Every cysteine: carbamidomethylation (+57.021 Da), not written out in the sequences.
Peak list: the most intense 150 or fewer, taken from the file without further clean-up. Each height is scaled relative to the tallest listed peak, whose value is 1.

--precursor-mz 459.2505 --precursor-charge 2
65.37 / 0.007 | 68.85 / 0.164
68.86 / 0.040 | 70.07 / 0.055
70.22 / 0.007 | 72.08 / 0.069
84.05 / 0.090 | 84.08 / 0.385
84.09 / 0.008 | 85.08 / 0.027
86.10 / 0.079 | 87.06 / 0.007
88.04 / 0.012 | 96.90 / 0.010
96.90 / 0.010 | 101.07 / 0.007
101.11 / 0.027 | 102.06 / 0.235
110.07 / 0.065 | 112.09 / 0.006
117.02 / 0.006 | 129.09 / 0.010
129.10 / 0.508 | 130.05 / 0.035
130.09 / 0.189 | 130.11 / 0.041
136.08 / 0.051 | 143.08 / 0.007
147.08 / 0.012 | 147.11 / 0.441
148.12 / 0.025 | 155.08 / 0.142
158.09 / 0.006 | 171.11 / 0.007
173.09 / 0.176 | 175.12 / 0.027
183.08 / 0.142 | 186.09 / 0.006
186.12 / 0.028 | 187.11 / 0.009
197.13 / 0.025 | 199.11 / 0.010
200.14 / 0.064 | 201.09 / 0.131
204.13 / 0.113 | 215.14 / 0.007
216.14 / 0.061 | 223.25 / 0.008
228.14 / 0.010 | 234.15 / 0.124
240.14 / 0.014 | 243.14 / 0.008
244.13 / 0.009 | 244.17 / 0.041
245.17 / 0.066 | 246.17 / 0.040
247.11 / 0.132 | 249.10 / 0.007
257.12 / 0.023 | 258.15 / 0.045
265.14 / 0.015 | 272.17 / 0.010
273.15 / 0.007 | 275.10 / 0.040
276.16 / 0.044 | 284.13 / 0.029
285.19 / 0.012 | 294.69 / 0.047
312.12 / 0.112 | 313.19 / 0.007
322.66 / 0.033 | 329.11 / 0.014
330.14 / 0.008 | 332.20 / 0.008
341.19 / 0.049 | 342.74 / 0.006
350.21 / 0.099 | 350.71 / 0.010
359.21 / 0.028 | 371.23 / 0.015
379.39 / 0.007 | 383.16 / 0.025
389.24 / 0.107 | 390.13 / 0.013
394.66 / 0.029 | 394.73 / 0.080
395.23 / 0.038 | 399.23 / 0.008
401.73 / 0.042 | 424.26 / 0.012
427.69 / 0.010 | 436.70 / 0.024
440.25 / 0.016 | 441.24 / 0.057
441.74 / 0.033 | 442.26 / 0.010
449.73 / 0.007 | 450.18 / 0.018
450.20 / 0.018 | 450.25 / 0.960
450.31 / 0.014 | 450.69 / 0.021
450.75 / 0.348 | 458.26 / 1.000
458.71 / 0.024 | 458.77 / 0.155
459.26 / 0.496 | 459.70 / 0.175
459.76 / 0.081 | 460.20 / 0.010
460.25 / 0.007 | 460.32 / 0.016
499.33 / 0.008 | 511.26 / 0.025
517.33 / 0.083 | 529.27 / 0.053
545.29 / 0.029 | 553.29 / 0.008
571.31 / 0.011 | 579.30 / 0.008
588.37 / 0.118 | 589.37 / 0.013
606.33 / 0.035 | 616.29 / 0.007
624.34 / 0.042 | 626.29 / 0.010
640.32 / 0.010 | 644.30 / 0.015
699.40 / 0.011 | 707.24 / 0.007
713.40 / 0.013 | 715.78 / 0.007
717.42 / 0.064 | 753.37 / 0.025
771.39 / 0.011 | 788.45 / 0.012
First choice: EAEAKLEK
Est. probability: 99%
Chemical formula: C39H68N10O15; Mass error: -0.1 ppm; Bond coverage: 7 of 7; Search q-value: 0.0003; Protein match: Bifunctional glutamate/proline--tRNA ligase (Eprs1, Q8CGC7); Stretches of unproven order: none
Peak identities:
- y1, 147.11
- y2, 276.16
- y3, 389.24
- y4, 517.33
- y5, 588.37
- y5^2, 294.69
- y6, 717.42
- y6^2, 359.21
- y7, 788.45
- y7^2, 394.73
- b2, 201.09
- b7, 771.39
- y1-18, 129.10
- y1-17, 130.09
- y2-18, 258.15
- y3-18, 371.23
- y4-18, 499.33
- y6-18^2, 350.21
- b2-18, 183.08
- b3-18, 312.12
- b4-18, 383.16
- b5-18, 511.26
- b6-18, 624.34
- b7-18, 753.37
- a1, 102.06
- a2, 173.09
- parent-18^2, 450.25
- int AK, 200.14
- int LE-28, 215.14
- int LE, 243.14
- int EAKL, 442.26
- immonium E-18, 84.05
- immonium K-17, 84.08
- immonium L/I, 86.10
- immonium K, 101.11
- immonium K-17 iso1, 85.08
- y1-18 iso1, 130.11
- y1 iso1, 148.12
- y6-18^2 iso1, 350.71
- y7^2 iso1, 395.23
- parent-18^2 iso1, 450.75
- y5 iso1, 589.37

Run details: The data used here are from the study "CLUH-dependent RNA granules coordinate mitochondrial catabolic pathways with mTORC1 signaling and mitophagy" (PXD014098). This one is from Mus musculus. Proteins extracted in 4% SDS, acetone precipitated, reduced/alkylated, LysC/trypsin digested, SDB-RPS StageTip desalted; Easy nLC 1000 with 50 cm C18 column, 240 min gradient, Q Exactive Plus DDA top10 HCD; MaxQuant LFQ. Sample details: material: primary hepatocytes; genotype: liver-specific Cluh knockout. The protease used was trypsin. Fragmentation by HCD.